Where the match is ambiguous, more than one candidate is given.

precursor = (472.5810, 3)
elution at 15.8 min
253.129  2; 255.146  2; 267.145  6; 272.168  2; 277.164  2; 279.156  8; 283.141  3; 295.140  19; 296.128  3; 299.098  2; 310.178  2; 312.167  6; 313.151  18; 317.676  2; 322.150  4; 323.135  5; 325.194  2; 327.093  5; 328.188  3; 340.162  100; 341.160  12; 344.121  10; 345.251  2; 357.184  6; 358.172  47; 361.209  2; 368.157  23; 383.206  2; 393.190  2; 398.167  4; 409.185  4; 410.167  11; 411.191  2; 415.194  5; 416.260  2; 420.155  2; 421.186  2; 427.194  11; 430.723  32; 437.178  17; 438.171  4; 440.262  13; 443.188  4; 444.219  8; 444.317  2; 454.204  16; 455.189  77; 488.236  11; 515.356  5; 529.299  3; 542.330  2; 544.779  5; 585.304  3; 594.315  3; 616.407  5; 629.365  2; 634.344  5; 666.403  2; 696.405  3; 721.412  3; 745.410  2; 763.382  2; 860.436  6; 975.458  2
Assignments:
- 272.168: y(2) +PR
- 440.262: y(4) +PA
- 634.344: y(6) +GH
- 317.676: y(6)^2
- 763.382: y(7) +E
- 860.436: y(8) +P
- 430.723: y(8)^2
- 975.458: y(9) +D
- 488.236: y(9)^2
- 544.779: y(10)^2 +L
- 594.315: y(11)^2 +V
- 328.188: b(3) +EVV
- 255.146: y(2)-NH3
- 585.304: y(11)-H2O^2
- 310.178: b(3)-H2O
Sequence: EVVLDPEGHPAPR
Confidence in the match: high
Precursor mass error: +0.5 ppm; Backbone bonds with an ion: 8 of 12; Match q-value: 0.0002; From protein: non-specific serine/threonine protein kinase (MXAN_2315, Q1D9Y8); Location: 120-132; Observed mass: 1414.721 Da; Termini: one end was not made by the enzyme; Order not shown by the fragments: E1-V2, G8-H9, P10-A11, P12-R13

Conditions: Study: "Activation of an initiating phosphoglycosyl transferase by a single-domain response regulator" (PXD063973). Taxonomy: Myxococcus xanthus DK 1622. The sample: strain: DK1622 background; material: cells. The enzyme used for digestion was trypsin. Spectra were acquired by HCD fragmentation; the instrument was Orbitrap Exploris 480.